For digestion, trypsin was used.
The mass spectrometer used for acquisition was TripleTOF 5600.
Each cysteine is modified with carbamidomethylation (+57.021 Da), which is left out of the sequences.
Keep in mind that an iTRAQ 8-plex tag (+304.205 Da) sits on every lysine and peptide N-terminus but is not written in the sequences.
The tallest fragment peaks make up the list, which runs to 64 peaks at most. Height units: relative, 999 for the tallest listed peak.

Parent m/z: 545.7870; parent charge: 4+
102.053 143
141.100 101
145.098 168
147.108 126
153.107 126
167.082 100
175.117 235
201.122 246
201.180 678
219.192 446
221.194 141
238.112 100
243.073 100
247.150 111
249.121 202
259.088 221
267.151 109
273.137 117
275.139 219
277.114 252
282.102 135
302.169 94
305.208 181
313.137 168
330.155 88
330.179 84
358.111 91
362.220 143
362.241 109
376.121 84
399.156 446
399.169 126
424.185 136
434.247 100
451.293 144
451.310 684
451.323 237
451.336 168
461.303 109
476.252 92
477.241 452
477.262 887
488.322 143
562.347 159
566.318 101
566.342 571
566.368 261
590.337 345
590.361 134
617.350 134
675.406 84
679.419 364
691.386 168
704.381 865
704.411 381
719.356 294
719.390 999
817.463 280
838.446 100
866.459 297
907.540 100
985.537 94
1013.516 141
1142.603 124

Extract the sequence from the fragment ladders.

The precursor has m/z 545.7870 and charge 4+, which gives a neutral mass of 2179.119 Da.

y series from the C-terminal end, starting value H2O + H+ (19.018):
y1 451.323: +432.305 = K(+304.21)
y2 566.342: +115.019 = D
y3 679.419: +113.077 = L/I
y5 907.540: +228.121 = a gap consistent with D + L/I, or E + V
End of the y ladder to MH+: 1272.59 = residues not identified by this step

b series, N-terminal residue first, counted from a proton (1.007):
b1 362.241: +361.234 = G with the terminal +304.21
b2 477.262: +115.021 = perhaps D
b3 590.337: +113.075 = L/I
b4 719.390: +129.053 = E
b5 866.459: +147.069 = F
b6 1013.516: +147.057 = F

From b 1013.516, y 907.540 and the neutral mass: 260.08 = a gap consistent with E + M

Reading, N- to C-terminus: G[115.021 Da]LEFF[260.08 Da][228.121 Da]LDK (unresolved stretches are given as masses). I and L are not distinguished.

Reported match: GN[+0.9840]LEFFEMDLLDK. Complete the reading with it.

The gap of 115.021 is N[+0.9840], calculated 115.027.
The gap of 260.08 is EM, calculated 260.083.
The gap of 228.121 is DL, calculated 228.111.
The whole peptide comes to 2179.133 Da, against 2179.119 measured.

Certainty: 99%
Fragment matches: y1 451.323, y2 566.342, y3 679.419, y5 907.540, b1 362.241, b2 477.262, b3 590.337, b4 719.390, b5 866.459, b6 1013.516, a3 562.347, a6 985.537, int(EMD) 376.121, int(EFF) 424.185